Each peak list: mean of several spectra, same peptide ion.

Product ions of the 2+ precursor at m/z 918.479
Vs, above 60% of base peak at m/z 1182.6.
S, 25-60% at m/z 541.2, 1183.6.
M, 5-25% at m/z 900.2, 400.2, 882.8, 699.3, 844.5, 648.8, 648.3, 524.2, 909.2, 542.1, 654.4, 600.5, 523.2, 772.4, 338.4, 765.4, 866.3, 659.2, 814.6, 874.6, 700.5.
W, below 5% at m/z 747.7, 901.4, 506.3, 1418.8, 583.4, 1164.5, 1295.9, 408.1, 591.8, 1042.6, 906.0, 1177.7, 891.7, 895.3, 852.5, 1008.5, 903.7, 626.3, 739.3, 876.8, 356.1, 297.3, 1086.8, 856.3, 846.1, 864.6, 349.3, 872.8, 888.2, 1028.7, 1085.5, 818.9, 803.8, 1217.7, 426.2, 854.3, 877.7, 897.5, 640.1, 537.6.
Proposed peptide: Q[Gln->pyro-Glu]GEQDIPGLTDVTVPKR - high
Modifications: cyclisation to pyroglutamate on Q1 | Chemical formula: C79H130N22O28 | Intensity explained: 59%
Peaks accounted for:
y3: 400.2
b4-H2O: 408.1
b4: 426.2
b5-H2O: 523.2
b5-NH3: 524.2
b5: 541.2
b5 M+1: 542.1
y5: 600.5
a6: 626.3
y12²⁺: 648.8
b6: 654.4
y6: 699.3
y7: 814.6
y8-H2O: 897.5
parent-H2O²⁺: 909.2
y9: 1028.7
y10: 1085.5
y11: 1182.6
y11 M+1: 1183.6
y12: 1295.9
b14-H2O: 1418.8

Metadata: Source species: Schizosaccharomyces pombe. Fragmentation type: CID. The fragment scans are low resolution (about ±0.5 m/z).